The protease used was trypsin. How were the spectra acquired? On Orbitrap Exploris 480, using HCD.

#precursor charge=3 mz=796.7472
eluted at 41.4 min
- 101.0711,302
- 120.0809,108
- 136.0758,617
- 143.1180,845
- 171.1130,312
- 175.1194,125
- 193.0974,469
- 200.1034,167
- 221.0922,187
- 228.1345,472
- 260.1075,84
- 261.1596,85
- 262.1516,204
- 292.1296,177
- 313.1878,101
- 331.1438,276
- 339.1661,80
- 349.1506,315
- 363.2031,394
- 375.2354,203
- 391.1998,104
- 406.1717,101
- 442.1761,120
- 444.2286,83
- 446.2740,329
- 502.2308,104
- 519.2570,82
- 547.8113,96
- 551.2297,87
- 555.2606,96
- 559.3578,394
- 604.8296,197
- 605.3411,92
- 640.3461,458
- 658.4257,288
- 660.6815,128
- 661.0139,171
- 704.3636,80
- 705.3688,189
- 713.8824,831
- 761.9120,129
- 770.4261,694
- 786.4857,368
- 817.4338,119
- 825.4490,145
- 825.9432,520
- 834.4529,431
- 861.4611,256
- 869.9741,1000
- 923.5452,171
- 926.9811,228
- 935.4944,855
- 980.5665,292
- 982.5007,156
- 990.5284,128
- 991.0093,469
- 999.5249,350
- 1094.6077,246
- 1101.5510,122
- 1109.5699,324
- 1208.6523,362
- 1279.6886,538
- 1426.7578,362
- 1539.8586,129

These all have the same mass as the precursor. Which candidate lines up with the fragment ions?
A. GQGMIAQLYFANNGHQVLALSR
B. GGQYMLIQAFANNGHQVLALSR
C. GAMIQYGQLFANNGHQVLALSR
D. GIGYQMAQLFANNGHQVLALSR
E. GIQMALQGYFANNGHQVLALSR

D, which is GIGYQMAQLFANNGHQVLALSR. Per candidate, the matched b and y ions number 17 for A, 19 for B, 21 for C, 27 for D and 19 for E.

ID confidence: 0.99
Annotation:
  101.0711 Imm-Q
  120.0809 Imm-F
  136.0758 Imm-Y
  143.1180 a2
  171.1130 b2
  175.1194 y1
  193.0974 int(GY-CO)
  200.1034 int(AQ)
  221.0922 int(GY)
  228.1345 b3
  260.1075 int(QM)
  261.1596 int(LF)
  262.1516 y2
  292.1296 int(YQ)
  313.1878 int(AQL)
  331.1438 int(QMA)
  349.1506 int(GYQ)
  363.2031 a4
  375.2354 y3
  391.1998 b4
  444.2286 int(MAQL)
  446.2740 y4
  502.2308 b5-NH3
  519.2570 b5
  547.8113 y10 2+
  559.3578 y5
  604.8296 y11 2+
  640.3461 y12 2+
  658.4257 y6
  705.3688 y13-NH3 2+
  713.8824 y13 2+
  761.9120 y14-NH3 2+
  770.4261 y14 2+
  786.4857 y7
  825.4490 y15-H2O 2+
  825.9432 y15-NH3 2+
  834.4529 y15 2+
  861.4611 y16-NH3 2+
  869.9741 y16 2+
  923.5452 y8
  926.9811 y17-NH3 2+
  935.4944 y17 2+
  980.5665 y9
  991.0093 y18-NH3 2+
  999.5249 y18 2+
  1094.6077 y10
  1109.5699 y20 2+
  1208.6523 y11
  1279.6886 y12
  1426.7578 y13